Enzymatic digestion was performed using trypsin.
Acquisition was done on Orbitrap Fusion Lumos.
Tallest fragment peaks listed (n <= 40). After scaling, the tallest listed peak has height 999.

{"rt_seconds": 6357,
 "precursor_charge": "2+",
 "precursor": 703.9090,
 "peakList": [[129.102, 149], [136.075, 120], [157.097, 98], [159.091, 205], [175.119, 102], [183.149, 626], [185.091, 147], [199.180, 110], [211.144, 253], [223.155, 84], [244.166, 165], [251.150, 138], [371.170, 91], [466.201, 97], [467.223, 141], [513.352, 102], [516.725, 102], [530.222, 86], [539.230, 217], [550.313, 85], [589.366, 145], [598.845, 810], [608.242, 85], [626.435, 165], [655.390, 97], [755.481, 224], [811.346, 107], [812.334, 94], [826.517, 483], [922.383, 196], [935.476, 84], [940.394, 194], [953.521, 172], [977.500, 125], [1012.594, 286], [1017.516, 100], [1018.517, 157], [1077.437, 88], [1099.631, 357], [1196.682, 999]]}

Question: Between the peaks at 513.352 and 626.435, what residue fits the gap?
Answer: Gap: 113.083 | Match: leucine or isoleucine (L/I) | Residue mass: 113.084

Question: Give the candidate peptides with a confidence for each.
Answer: PLPSWAELLRPK, almost certain, 99%

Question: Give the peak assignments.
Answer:
y1-H2O 129.102
int. PS-CO 157.097
W immonium 159.091
a2 183.149
int. PS 185.091
b2 211.144
y2 244.166
int. PSW 371.170
y4 513.352
y9(2+) 550.313
y10(2+) 598.845
y5 626.435
y11(2+) 655.390
y6 755.481
y7 826.517
y8 1012.594
y9 1099.631
y10 1196.682

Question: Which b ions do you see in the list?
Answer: b2.

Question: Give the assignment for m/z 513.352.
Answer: m/z 513.352 corresponds to y4, i.e. the last 4 residues (LRPK), charge 1+.